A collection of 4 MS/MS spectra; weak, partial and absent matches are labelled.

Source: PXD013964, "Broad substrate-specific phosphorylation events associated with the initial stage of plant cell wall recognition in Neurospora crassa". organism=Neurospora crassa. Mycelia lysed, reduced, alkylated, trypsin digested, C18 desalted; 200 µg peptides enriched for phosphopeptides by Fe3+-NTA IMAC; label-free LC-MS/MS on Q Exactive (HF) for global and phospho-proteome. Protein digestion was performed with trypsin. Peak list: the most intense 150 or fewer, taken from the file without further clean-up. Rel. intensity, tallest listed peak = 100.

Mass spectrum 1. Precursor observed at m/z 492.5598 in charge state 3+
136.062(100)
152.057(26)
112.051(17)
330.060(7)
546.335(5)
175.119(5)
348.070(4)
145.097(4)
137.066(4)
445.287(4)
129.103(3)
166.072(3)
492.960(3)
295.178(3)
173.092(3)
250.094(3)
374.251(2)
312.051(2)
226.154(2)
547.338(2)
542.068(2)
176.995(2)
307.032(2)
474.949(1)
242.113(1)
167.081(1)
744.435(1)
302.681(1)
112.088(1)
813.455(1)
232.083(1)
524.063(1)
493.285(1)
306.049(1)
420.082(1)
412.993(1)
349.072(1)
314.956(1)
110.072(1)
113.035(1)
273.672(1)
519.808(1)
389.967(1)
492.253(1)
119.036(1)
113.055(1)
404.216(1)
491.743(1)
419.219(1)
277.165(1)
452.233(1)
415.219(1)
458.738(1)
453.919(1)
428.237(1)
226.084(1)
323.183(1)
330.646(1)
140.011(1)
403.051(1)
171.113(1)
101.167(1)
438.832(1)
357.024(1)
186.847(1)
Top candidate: TAS(+79.97)PKS(+79.97)PTTAAKR - moderate; alternatively TAS(+79.97)PKSPT(+79.97)TAAKR - very weak
These differ only in where the modification sits.
Organism: Neurospora crassa | Precursor neutral mass: 1474.658 Da
Peak annotations under the best match:
175.119 → y1
374.251 → y3
445.287 → y4
546.335 → y5
273.672 → y5++
744.435 → y7
173.092 → b2
813.455 → y8-H3PO4
519.808 → y10-H3PO4++
242.113 → b3-H3PO4
145.097 → a2
112.088 → R-NH3 immonium
547.338 → y5 M+1

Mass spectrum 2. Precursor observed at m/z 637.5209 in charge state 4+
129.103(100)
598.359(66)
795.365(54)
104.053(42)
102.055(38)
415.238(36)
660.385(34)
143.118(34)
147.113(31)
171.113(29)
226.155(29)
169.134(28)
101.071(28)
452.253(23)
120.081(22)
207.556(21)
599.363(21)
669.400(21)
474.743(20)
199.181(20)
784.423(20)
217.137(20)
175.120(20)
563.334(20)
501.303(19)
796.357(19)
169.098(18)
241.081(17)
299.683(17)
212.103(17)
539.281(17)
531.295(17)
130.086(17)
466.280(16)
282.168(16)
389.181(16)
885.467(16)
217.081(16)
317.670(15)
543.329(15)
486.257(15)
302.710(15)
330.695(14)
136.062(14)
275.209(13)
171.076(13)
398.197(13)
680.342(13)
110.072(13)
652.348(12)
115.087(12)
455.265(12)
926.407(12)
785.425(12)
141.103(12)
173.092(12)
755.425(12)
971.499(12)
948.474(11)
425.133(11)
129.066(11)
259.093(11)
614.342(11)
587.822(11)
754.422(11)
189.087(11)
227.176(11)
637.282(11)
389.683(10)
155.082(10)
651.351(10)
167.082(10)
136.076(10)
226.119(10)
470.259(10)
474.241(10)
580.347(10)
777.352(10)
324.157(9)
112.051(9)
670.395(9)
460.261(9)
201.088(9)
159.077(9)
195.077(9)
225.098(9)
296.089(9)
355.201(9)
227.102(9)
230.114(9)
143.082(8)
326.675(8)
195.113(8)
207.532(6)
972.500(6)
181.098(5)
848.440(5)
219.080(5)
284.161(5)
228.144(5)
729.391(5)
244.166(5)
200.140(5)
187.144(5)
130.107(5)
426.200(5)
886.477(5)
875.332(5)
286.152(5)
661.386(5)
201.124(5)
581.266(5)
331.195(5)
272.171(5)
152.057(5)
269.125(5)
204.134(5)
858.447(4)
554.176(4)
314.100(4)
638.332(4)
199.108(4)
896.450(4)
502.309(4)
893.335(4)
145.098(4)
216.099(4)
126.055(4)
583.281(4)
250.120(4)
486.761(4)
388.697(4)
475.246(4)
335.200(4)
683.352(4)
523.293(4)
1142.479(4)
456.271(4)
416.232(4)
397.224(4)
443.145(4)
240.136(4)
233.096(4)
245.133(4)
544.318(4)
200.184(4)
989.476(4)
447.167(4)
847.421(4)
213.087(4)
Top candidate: KLM(+15.99)AATQEES(+79.97)DEEMEDAKPNGK - weak; alternatively KLM(+15.99)AAT(+79.97)QEESDEEMEDAKPNGK - weak
These differ only in where the modification sits.
Organism: Neurospora crassa | Precursor neutral mass: 2546.054 Da
Peak annotations under the best match:
147.113 → y1
204.134 → y2
415.238 → y4
543.329 → y5
272.171 → y5++
729.391 → y7
858.447 → y8
989.476 → y9
195.113 → b3++
460.261 → b4
531.295 → b5
129.103 → y1-H2O
130.086 → y1-NH3
398.197 → y4-NH3
614.342 → b6-H2O
101.071 → Q immonium
102.055 → E immonium
104.053 → M immonium
130.107 → y1-H2O M+1

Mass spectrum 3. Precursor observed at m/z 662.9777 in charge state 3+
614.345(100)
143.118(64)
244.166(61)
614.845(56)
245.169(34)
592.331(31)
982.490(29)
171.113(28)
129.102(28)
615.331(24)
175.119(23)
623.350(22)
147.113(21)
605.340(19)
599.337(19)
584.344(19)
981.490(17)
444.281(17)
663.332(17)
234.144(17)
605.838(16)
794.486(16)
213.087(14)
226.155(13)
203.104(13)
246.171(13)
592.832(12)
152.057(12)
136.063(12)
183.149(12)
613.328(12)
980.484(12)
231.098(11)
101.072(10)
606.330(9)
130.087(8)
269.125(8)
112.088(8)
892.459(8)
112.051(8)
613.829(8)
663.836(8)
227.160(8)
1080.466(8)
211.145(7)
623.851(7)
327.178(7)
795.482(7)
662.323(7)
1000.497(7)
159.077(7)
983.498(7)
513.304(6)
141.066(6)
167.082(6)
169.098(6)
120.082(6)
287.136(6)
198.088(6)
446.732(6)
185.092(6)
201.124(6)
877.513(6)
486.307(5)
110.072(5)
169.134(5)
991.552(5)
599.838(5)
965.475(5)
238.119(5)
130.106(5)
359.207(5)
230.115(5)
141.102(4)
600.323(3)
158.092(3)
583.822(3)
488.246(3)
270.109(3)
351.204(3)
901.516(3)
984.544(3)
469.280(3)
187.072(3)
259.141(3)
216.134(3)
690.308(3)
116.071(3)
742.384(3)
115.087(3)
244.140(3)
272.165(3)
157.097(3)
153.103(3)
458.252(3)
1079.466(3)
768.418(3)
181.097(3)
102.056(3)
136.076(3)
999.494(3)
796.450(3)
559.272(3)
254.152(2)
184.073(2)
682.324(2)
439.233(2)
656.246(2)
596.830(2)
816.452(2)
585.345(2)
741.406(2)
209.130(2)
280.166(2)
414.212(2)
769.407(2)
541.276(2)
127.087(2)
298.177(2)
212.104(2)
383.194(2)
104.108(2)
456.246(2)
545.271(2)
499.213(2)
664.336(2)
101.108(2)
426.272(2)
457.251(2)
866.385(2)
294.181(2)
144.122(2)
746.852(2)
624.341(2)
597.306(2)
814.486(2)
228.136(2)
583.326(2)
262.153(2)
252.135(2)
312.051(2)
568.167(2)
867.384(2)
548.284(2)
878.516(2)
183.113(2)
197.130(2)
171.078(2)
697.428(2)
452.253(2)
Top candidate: AVTEGTQLNT(+79.97)PLAS(+79.97)PLSK - strong
PTMs: phosphorylation on T10 and phosphorylation on S14 | Formula: C79H137N21O34P2 | Error: +0.0 ppm | Bonds covered: 8 of 17 | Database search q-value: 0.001 | Organism: Neurospora crassa | Precursor neutral mass: 1985.911 Da
Peak annotations:
147.113 → y1
234.144 → y2
444.281 → y4
682.324 → y6
892.459 → y8
446.732 → y8++
171.113 → b2
272.165 → b3
559.272 → b6
129.102 → y1-H2O
130.087 → y1-NH3
216.134 → y2-H2O
426.272 → y4-H2O
513.304 → y5-H3PO4
584.344 → y6-H3PO4
697.428 → y7-H3PO4
794.486 → y8-H3PO4
488.246 → y9-H3PO4++
545.271 → y10-H3PO4++
153.103 → b2-H2O
254.152 → b3-H2O
383.194 → b4-H2O
143.118 → a2
244.166 → a3
269.125 → internal-GTQ-H2O
280.166 → internal-PLS-H2O
287.136 → internal-GTQ
298.177 → internal-PLS
101.072 → Q immonium
101.108 → K immonium
102.056 → E immonium
130.106 → y1-H2O M+1
144.122 → a2 M+1
585.345 → y6-H3PO4 M+1

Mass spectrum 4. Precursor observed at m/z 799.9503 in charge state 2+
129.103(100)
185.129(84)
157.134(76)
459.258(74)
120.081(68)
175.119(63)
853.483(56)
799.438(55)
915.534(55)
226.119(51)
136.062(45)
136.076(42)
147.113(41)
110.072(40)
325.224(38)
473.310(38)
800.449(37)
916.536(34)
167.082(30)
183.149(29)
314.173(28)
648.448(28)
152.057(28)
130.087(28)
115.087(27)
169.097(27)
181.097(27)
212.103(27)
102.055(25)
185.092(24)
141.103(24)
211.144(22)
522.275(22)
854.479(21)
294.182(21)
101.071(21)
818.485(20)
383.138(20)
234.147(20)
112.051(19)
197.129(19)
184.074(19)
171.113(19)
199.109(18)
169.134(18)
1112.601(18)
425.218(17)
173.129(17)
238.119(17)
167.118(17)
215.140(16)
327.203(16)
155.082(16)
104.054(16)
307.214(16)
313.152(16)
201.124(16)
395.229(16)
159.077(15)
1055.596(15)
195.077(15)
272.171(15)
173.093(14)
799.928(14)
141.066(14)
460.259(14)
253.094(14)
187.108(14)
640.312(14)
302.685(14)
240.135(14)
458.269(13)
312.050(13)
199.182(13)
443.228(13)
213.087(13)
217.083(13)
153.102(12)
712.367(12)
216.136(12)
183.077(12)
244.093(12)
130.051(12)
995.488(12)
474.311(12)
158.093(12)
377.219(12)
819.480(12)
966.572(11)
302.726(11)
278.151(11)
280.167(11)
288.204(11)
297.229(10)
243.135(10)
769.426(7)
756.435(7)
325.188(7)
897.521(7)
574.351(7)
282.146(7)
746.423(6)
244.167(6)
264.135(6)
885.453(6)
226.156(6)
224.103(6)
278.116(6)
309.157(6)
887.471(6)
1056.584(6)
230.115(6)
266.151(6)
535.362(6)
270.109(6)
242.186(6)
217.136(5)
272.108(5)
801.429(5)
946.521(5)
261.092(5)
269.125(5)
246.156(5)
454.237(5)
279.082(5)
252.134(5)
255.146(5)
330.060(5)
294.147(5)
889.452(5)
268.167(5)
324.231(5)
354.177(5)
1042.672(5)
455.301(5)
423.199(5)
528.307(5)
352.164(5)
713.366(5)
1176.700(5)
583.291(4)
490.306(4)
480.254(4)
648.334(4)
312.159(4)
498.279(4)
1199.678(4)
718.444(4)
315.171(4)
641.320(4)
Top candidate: KIT(+79.97)PILPPSIPQSK - strong
PTMs: phosphorylation on T3 | Formula: C71H124N17O22P | Error: +1.0 ppm | Bonds covered: 8 of 13 | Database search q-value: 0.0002 | Organism: Neurospora crassa | Precursor neutral mass: 1597.886 Da
Peak annotations:
147.113 → y1
234.147 → y2
459.258 → y4
756.435 → y7
853.483 → y8
966.572 → y9
1176.700 → y11
242.186 → b2
423.199 → b3
746.423 → b6
129.103 → y1-H2O
130.087 → y1-NH3
216.136 → y2-H2O
325.224 → b3-H3PO4
535.362 → b5-H3PO4
648.448 → b6-H3PO4
1042.672 → b10-H3PO4
101.071 → Q immonium
460.259 → y4 M+1
854.479 → y8 M+1